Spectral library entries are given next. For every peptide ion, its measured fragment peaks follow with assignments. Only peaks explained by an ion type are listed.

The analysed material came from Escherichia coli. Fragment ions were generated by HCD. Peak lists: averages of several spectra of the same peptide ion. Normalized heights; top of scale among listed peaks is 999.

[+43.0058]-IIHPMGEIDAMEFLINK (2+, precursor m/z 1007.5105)
m/z 147.113 (I=199)(y1+) m/z 157.097 (I=171)(b1+) m/z 223.156 (I=146)(internal-IH-CO) m/z 235.120 (I=237)(internal-HP) m/z 244.129 (I=322)(y2-NH3+)
m/z 251.150 (I=187)(internal-IH) m/z 261.091 (I=134)(internal-ME) m/z 261.156 (I=719)(y2+) m/z 374.240 (I=306)(y3+) m/z 379.246 (I=239)(a3+)
m/z 407.240 (I=852)(b3+) m/z 415.164 (I=122)(internal-PMGE) m/z 487.324 (I=171)(y4+) m/z 560.776 (I=173)(b10++) m/z 626.295 (I=120)(b11++)
m/z 634.398 (I=147)(y5+) m/z 643.275 (I=136)(internal-PMGEID) m/z 804.389 (I=214)(y14++) m/z 821.396 (I=116)(b7+) m/z 863.920 (I=215)(y15-H2O++)
m/z 864.419 (I=248)(y15-NH3++) m/z 872.924 (I=174)(y15++) m/z 873.424 (I=212)(y15++ 13C) m/z 929.459 (I=336)(y16++) m/z 934.481 (I=110)(b8+)
m/z 965.517 (I=147)(y8+) m/z 998.993 (I=119)(p-NH3++) m/z 1049.511 (I=205)(b9+) m/z 1120.544 (I=551)(b10+) m/z 1121.529 (I=339)(b10+ 13C)
m/z 1175.629 (I=198)(y10-H2O+) m/z 1251.591 (I=114)(b11+) m/z 1379.694 (I=188)(y12+) m/z 1380.645 (I=447)(b12+) m/z 1590.771 (I=110)(y14-NH3+)
m/z 1607.781 (I=999)(y14+) m/z 1640.790 (I=124)(b14+)
Certainty: 99%

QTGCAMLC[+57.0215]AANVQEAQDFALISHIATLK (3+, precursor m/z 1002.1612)
m/z 230.114 (I=130)(b2+) m/z 260.197 (I=100)(y2+) m/z 361.245 (I=153)(y3+) m/z 432.282 (I=242)(y4+) m/z 444.155 (I=613)(b5-NH3+)
m/z 545.367 (I=110)(y5+) m/z 575.196 (I=999)(b6-NH3+) m/z 682.426 (I=183)(y6+) m/z 688.280 (I=691)(b7-NH3+) m/z 764.433 (I=112)(y14++)
m/z 769.458 (I=643)(y7+) m/z 828.953 (I=117)(y15++) m/z 882.544 (I=439)(y8+) m/z 883.974 (I=133)(y16-H2O++) m/z 884.470 (I=331)(y16-NH3++)
m/z 892.980 (I=243)(y16++) m/z 942.521 (I=160)(y17++) m/z 995.630 (I=385)(y9+) m/z 1066.667 (I=415)(y10+) m/z 1213.738 (I=333)(y11+)
m/z 1328.764 (I=417)(y12+) m/z 1439.794 (I=122)(y13-NH3+) m/z 1456.819 (I=294)(y13+) m/z 1527.860 (I=345)(y14+) m/z 1656.898 (I=208)(y15+)
Certainty: 99%

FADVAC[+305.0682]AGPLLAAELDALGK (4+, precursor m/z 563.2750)
m/z 186.123 (I=191)(y2-H2O+) m/z 187.107 (I=262)(y2-NH3+) m/z 191.118 (I=703)(a2+) m/z 204.134 (I=740)(y2+) m/z 219.113 (I=529)(b2+)
m/z 242.150 (I=278)(internal-ALG) m/z 317.219 (I=458)(y3+) m/z 334.139 (I=614)(b3+) m/z 388.255 (I=551)(y4+) m/z 503.284 (I=800)(y5+)
m/z 616.369 (I=999)(y6+) m/z 727.397 (I=283)(y7-H2O+) m/z 745.410 (I=748)(y7+) m/z 816.446 (I=855)(y8+) m/z 887.484 (I=588)(y9+)
Certainty: 99%